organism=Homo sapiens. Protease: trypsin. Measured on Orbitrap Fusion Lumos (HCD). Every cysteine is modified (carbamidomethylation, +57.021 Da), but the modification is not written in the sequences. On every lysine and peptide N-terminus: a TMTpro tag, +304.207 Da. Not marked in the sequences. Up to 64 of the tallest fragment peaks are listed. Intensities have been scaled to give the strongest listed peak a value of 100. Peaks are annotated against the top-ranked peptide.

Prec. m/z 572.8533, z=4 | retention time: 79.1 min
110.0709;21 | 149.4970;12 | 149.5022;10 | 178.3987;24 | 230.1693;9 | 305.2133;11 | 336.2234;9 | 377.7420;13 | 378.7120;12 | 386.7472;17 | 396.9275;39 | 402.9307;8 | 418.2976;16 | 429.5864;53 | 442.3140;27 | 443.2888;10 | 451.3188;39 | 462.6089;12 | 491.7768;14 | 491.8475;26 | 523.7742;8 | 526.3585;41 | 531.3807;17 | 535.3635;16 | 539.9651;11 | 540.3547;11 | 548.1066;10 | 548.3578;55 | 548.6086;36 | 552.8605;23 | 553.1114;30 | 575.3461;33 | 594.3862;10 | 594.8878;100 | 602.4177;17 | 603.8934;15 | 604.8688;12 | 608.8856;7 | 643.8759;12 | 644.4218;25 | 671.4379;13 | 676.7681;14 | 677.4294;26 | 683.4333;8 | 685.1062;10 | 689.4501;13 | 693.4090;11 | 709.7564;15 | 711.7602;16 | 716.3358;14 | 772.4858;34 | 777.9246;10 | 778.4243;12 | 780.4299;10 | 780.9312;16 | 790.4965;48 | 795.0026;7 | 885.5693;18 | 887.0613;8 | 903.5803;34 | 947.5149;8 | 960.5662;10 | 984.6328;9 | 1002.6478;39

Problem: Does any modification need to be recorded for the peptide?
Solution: Yes, this peptide carries phosphorylation on S9.

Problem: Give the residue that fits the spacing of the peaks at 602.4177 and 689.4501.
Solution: Spacing 87.0324 -> serine (S), residue mass 87.0320.

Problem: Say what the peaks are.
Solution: y1 451.3188, y2^2 442.3140, y3^2 491.8475, y4^2 575.3461, y5^2 643.8759, y5^3 429.5864, y6^2 693.4090, y6^3 462.6089, b1 418.2976, b2 531.3807, b3 602.4177, b4 689.4501, b5 790.4965, b6 903.5803, b7 1002.6478, y4-H3PO4^2 526.3585, y5-H3PO4^2 594.8878, y6-H3PO4^2 644.4218, y9-H3PO4^2 795.0026, y11-H3PO4^2 887.0613, b4-H2O 671.4379, b5-H2O 772.4858, b6-H2O 885.5693, b7-H2O 984.6328, b9-H3PO4^2 604.8688, precursor-H3PO4^4 548.3578, Imm-H 110.0709, whole tag 305.2133, precursor-H3PO4^4 13C 548.6086

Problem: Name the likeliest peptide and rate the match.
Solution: LLASTLVHS[Phospho]VKK [high, 99%]

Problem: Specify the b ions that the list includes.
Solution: b1, b2, b3, b4, b5, b6 and b7.

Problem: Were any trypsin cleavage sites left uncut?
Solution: 1, on the C-terminal side of K11.

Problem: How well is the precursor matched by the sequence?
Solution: With a calculated m/z of 572.8535, the error comes to -0.4 ppm.